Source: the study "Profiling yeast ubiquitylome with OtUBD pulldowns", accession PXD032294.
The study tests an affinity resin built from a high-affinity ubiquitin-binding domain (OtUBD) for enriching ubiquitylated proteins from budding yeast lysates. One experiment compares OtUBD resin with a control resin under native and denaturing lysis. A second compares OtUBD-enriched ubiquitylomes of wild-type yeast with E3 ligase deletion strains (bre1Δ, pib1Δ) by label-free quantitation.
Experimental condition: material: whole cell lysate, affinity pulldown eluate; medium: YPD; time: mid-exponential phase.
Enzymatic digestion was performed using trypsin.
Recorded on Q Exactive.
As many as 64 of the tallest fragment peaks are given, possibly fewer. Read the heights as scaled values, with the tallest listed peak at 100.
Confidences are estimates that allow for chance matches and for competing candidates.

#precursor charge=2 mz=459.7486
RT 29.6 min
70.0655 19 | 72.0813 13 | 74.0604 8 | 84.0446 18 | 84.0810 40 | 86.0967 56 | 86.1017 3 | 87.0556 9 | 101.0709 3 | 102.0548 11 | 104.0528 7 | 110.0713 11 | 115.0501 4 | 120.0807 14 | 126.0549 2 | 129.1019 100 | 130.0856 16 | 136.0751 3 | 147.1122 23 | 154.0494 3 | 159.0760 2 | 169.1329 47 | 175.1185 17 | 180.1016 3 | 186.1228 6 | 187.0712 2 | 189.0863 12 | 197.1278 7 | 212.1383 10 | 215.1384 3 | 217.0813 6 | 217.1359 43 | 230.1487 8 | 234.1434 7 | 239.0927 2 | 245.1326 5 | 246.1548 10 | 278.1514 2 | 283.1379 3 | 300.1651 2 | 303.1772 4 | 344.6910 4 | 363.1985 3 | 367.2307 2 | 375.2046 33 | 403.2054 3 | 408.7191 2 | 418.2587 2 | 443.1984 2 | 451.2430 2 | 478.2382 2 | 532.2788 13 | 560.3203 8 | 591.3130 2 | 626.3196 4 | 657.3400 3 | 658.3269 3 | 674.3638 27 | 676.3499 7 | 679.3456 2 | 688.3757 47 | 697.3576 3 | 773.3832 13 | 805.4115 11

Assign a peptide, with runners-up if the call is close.
LMNGKPMK (99%)

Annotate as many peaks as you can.
imm. P 70.0655; imm. K-NH3 84.0810; imm. L/I 86.0967; imm. N 87.0556; imm. M 104.0528; y1-H2O 129.1019; y1-NH3 130.0856; y1 147.1122; a2 217.1359; b2 245.1326; y2 278.1514; internal NGK 300.1651; y3 375.2046; y7^2+ 403.2054; y5 560.3203; y6-NH3 657.3400; y6 674.3638

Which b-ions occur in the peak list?
b2.

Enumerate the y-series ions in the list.
y1, y2, y3, y5, y6 and y7.